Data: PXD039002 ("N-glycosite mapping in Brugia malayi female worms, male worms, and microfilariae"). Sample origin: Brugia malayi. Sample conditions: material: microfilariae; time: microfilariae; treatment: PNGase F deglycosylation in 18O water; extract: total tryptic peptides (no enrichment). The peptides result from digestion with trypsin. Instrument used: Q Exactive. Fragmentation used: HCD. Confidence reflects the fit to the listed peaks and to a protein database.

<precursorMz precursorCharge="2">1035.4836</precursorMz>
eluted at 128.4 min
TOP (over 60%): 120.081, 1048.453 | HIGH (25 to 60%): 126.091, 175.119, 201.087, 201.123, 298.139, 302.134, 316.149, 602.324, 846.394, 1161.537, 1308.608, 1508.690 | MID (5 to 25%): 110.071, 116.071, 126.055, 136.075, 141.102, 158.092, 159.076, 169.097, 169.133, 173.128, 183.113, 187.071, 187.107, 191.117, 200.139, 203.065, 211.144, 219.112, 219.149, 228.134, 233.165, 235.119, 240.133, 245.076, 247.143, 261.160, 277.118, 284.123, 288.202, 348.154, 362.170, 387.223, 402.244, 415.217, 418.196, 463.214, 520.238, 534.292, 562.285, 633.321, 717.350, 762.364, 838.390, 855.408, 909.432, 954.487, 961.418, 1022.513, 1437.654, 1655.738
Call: LSDVFAEFISDEDAENLR
Confidence: confident, 99%
Could also be: none in contention
Chemical formula: C90H136N22O34; Calculated monoisotopic mass: 2068.9589 Da; Explained intensity: 82%; Bonds covered: 15 of 17; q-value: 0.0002; Protein's organism: Brugia malayi; Observed mass: 2068.953 Da; Order taken from the database: L1-S2, A14-E15
Assigned peaks: imm. F 120.081, y_9 1048.453, y_5 602.324, b_3 316.149, y_11 1308.608, y_10 1161.537, b_3-H2O 298.139, y_1 175.119, y_7 846.394, int. AE 201.087, y_13 1508.690, int. SDV 302.134, b_2 201.123, y_8 961.418, int. FI-CO 233.165, int. FAE 348.154, a_4 387.223, y_12 1437.654, b_8 909.432, int. FA 219.112, int. FA-CO 191.117, y_6 717.350, int. SD 203.065, b_2-H2O 183.113, int. VF 247.143, a_2 173.128, b_7 762.364, b_6 633.321, y_3 402.244, int. NL-CO 200.139, b_4 415.217, int. DE 245.076, int. DVF 362.170, b_5 562.285, int. DA-CO 159.076, y_1-NH3 158.092, b_9 1022.513, int. SDV-H2O 284.123, y_14 1655.738, int. VF-CO 219.149, int. NL 228.134, int. EF 277.118, int. FISD 463.214, a_5 534.292, int. FI 261.160, y_2 288.202, int. DA 187.071